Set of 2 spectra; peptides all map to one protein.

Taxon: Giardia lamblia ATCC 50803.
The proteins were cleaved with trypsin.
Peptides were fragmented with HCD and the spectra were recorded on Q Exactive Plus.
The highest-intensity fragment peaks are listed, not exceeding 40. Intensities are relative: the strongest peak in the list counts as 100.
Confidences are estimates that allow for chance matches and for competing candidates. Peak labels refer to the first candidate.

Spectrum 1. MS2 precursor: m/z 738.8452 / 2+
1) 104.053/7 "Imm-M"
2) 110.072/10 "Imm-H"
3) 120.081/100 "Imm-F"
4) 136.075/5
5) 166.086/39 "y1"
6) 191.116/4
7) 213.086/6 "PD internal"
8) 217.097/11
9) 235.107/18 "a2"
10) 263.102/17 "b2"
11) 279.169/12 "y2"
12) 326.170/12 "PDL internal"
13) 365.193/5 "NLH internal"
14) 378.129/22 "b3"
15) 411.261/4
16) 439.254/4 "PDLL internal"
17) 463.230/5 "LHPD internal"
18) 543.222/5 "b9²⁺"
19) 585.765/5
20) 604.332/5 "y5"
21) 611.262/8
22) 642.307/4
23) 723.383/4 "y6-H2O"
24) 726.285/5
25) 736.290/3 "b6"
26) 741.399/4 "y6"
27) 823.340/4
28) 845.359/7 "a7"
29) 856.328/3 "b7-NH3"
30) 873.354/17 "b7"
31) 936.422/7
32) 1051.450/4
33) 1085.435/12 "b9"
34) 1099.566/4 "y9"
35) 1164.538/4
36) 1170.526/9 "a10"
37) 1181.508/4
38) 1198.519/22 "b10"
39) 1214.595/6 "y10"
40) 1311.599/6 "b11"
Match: FDDMNLHPDLLF
Confidence in the match: 99%
Alternative assignments: none

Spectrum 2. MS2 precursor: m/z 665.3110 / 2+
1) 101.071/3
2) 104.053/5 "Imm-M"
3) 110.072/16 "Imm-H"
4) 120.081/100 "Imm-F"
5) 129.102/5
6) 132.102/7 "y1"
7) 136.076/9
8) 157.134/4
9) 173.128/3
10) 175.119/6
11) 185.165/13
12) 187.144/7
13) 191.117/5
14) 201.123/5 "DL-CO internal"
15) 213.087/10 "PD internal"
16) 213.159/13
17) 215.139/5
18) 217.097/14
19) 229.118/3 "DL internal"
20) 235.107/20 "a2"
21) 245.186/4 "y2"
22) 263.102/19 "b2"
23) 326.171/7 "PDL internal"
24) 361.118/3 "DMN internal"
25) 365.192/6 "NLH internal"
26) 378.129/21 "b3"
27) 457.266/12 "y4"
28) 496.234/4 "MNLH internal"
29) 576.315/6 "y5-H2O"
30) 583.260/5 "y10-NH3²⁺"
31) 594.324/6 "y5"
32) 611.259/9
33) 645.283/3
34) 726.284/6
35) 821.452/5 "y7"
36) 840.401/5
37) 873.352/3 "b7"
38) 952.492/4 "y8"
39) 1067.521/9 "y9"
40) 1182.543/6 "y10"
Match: FDDMNLHPDLL
Confidence in the match: 99%
Alternative assignments: none

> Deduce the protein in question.
RNA helicase (GL50803_0010255, A8B6X3, Giardia intestinalis).

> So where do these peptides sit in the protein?
FDDMNLHPDLL (22-32), FDDMNLHPDLLF (22-33).

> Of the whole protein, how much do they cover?
Sequence coverage is 3% (12 of 391 residues).